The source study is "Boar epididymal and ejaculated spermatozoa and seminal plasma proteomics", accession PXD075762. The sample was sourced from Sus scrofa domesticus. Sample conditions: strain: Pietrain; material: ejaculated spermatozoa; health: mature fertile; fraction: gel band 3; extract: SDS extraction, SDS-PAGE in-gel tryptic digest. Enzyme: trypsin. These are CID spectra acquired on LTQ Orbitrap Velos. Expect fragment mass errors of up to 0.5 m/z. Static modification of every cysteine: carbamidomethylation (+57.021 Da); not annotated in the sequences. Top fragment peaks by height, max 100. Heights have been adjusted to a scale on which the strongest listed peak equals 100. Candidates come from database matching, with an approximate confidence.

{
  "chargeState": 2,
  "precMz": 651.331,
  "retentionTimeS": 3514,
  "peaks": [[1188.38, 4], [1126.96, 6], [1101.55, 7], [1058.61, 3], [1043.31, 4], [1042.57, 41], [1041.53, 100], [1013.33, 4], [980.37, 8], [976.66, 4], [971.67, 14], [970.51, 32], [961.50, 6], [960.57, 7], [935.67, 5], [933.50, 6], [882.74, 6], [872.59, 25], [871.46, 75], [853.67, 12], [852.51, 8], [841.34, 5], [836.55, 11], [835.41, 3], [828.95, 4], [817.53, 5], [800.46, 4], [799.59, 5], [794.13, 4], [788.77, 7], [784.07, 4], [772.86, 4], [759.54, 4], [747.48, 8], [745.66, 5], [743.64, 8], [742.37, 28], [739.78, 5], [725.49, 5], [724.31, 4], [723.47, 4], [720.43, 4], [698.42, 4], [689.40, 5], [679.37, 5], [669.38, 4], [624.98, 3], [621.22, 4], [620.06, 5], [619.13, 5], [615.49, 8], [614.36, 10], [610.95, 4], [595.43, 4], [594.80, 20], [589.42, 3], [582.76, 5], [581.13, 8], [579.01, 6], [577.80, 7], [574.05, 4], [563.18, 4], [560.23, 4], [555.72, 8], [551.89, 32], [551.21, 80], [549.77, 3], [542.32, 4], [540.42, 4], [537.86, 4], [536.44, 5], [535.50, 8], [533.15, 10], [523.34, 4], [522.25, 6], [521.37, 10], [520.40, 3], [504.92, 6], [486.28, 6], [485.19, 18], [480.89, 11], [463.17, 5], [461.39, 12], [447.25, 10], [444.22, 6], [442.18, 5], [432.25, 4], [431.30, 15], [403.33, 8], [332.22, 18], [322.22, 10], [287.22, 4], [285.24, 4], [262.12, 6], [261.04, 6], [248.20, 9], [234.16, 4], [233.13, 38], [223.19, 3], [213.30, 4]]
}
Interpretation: FIAVEQEYFR
Conf.: almost certain, 99%
Also possible: -
Monoisotopic mass: 1300.6452 Da; Share of listed intensity explained: 45%; Bonds covered: 7 of 9; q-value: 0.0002; Observed mass: 1300.647 Da; Order taken from the database: F1-I2, F9-R10
Fragment matches: {"a2+": 233.13, "y2+": 322.22, "b3+": 332.22, "a4+": 403.33, "b4+": 431.30, "b4+ M+1": 432.25, "y3+": 485.19, "y3+ M+1": 486.28, "y8++": 521.37, "b5-H2O+": 542.32, "y4+": 614.36, "y5+": 742.37, "b7+": 817.53, "y6+": 871.46, "y6+ M+1": 872.59, "y7+": 970.51, "y7+ M+1": 971.67, "y8+": 1041.53, "y8+ M+1": 1042.57}